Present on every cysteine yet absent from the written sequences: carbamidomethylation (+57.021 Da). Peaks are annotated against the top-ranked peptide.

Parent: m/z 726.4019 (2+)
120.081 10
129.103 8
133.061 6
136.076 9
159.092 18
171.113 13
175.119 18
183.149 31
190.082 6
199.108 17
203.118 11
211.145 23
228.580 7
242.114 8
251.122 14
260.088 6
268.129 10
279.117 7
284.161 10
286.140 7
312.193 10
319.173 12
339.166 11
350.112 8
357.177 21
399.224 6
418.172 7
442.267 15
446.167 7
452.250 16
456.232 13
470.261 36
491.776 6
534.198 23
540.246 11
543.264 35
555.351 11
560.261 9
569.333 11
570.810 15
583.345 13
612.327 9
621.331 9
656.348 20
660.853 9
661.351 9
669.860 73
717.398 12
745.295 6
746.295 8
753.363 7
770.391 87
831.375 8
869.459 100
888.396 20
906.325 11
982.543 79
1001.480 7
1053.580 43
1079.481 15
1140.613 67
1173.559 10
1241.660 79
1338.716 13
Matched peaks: y1 +R at 175.119; y3 +GS at 319.173; y4 +H at 456.232; y5 +S at 543.264; y6 +L at 656.348; y7 +N at 770.391; y8 +V at 869.459; y9 +L at 982.543; y9^2+ at 491.776; y10 +A at 1053.580; y11 +S at 1140.613; y11^2+ at 570.810; y12 +T at 1241.660; y12^2+ at 621.331; y13 +P at 1338.716; y13^2+ at 669.860; b2 +LP at 211.145; b3 +T at 312.193; b4 +S at 399.224; b5 +A at 470.261; b6 +L at 583.345; y7-NH3 at 753.363; y12-H2O^2+ at 612.327; y13-H2O^2+ at 660.853; y13-NH3^2+ at 661.351; b5-H2O at 452.250; a2 at 183.149; a5 at 442.267; a6 at 555.351; prec-H2O^2+ at 717.398; internal PT-CO at 171.113; internal PT at 199.108; internal PTS-H2O at 268.129; internal PTS at 286.140; internal PTSA at 357.177; internal PTSALV at 569.333
Top hit: LPTSALVNLSHGSR (confidence 99%)
Mods: none
Calculated monoisotopic mass: 1450.7892 Da
Explained intensity: 77%
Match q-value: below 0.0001
Source protein: 5'-3' exoribonuclease 1 (XRN1, Q8IZH2)

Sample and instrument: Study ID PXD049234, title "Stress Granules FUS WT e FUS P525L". Material from Homo sapiens was analysed. The study characterises the protein content of stress granules in a neural human cell model carrying wild-type FUS or the ALS-linked FUS P525L mutant. Stress granules induced by arsenite were immunoprecipitated through GFP-tagged G3BP1, with beads-only controls, in triplicate. Sample details: material: stress granule immunoprecipitate; genotype: FUS P525L; treatment: anti-GFP pull-down (GFP-G3BP1); stress: sodium arsenite 0.5 mM. Proteins were digested with trypsin. Peptides were fragmented with HCD and the spectra were recorded on Orbitrap Exploris 480.